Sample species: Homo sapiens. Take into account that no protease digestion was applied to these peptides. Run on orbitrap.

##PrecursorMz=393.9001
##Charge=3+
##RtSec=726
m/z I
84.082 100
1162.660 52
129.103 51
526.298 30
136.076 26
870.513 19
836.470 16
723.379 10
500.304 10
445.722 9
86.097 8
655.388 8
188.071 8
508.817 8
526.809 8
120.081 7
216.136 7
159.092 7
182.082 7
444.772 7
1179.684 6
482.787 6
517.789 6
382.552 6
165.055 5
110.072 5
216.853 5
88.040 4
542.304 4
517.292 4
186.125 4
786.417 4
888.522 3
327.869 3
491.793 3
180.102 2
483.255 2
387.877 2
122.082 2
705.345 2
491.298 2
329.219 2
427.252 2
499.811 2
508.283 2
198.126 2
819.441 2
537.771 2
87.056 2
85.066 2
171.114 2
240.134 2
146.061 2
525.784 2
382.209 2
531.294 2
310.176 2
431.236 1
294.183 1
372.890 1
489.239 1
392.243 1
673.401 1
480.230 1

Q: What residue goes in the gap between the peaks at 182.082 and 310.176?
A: Gap: 128.094 | Match: lysine (K) | Residue mass: 128.095

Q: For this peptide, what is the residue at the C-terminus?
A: That is tyrosine (Y).

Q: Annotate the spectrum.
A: y1 = 182.08 | y2 = 310.18 | y5 = 723.38 | y6 = 836.47 | y7++ = 482.79 | y8++ = 526.30 | b2 = 216.14 | b7 = 870.51 | b8++ = 499.81 | y6-NH3 = 819.44 | y8-H2O++ = 517.29 | y8-NH3++ = 517.79 | b2-H2O = 198.13 | b7-NH3++ = 427.25 | b8-NH3++ = 491.30 | prec = 1179.68 | internal-SKI = 329.22 | internal-QREK = 542.30 | imm. K-NH3 = 84.08 | imm. L/I = 86.10 | imm. Y = 136.08

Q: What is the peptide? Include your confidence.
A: KSKIQREKY [99%]

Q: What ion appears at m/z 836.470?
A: m/z 836.470 is y6: the last 6 residues (IQREKY), charge 1+.

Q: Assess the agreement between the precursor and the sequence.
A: Error +1.1 ppm vs. calculated m/z 393.8997.